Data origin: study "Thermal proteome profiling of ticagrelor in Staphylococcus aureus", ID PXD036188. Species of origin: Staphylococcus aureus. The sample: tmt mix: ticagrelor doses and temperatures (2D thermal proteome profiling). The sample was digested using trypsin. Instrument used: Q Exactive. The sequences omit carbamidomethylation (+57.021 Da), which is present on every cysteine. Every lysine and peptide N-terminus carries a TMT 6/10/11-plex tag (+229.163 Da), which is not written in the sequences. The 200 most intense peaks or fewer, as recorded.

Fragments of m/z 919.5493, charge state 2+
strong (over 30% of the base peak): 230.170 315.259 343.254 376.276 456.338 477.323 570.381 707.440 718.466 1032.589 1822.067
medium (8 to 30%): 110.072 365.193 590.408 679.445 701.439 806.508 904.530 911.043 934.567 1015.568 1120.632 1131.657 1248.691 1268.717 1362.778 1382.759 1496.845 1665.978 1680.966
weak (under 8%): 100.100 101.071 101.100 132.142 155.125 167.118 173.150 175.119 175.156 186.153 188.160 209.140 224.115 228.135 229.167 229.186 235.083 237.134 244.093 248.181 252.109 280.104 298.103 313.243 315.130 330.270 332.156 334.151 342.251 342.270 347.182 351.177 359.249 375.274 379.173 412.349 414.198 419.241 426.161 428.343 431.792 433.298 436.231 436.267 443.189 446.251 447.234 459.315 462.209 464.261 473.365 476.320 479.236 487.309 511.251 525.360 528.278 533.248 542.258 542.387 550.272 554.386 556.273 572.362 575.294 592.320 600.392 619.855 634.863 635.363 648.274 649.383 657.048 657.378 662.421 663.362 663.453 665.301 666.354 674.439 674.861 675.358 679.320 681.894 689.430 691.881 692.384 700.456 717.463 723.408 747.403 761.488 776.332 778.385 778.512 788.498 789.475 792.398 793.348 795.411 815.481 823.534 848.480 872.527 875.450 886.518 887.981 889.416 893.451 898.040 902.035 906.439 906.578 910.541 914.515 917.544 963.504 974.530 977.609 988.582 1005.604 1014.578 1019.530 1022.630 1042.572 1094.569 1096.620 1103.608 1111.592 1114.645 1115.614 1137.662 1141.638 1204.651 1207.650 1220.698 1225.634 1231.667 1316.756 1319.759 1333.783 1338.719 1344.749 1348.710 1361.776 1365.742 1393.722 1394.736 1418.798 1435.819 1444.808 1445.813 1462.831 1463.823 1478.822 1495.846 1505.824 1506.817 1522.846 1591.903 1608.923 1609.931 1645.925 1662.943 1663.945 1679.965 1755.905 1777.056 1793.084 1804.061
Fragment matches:
y1: 376.276
y2: 477.323
y3: 590.408
y4: 718.466
y6: 904.530
y7: 1032.589
y8: 1131.657
y9: 1268.717
y9++: 634.863
y10: 1382.759
y10++: 691.881
y11: 1495.846
b1: 343.254
b2: 456.338
b3: 570.381
b4: 707.440
b5: 806.508
b6: 934.567
b7: 1005.604
b8: 1120.632
b9: 1248.691
b10: 1361.776
b11: 1462.831
y1-NH3: 359.249
y2-H2O: 459.315
y4-H2O: 700.456
y4-NH3: 701.439
y5-H2O: 815.481
y6-H2O: 886.518
y7-H2O: 1014.578
y7-NH3: 1015.568
y10-NH3: 1365.742
y11-NH3: 1478.822
b4-H2O: 689.430
b5-H2O: 788.498
b5-NH3: 789.475
b6-NH3: 917.544
b7-NH3: 988.582
b8-NH3: 1103.608
b9-NH3: 1231.667
b10-NH3: 1344.749
b11-H2O: 1444.808
b11-NH3++: 723.408
a1: 315.259
a2: 428.343
a3: 542.387
a4: 679.445
a5: 778.512
a6: 906.578
a7: 977.609
a9: 1220.698
a10: 1333.783
p-H2O++: 910.541
p-NH3++: 911.043
internal HV-CO: 209.140
internal NH-CO: 224.115
internal IN: 228.135
internal HV: 237.134
internal DQ: 244.093
internal NH: 252.109
internal QAD: 315.130
internal NHV: 351.177
internal INH: 365.193
internal VQAD: 414.198
internal HVQA: 436.231
internal QADQ: 443.189
internal INHV: 464.261
internal NHVQ: 479.236
Q immonium: 101.071
H immonium: 110.072
whole tag: 230.170
Interpretation: IINHVQADQITK (prob. 0.99)
PTMs: only the fixed ones
Chemical formula: C76[13C]8H142N20[15N]2O23
Calculated monoisotopic mass: 1837.0827 Da
Precursor mass error: +0.7 ppm
Bonds covered: 11 of 11
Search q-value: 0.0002
Residues whose order the peaks leave open: none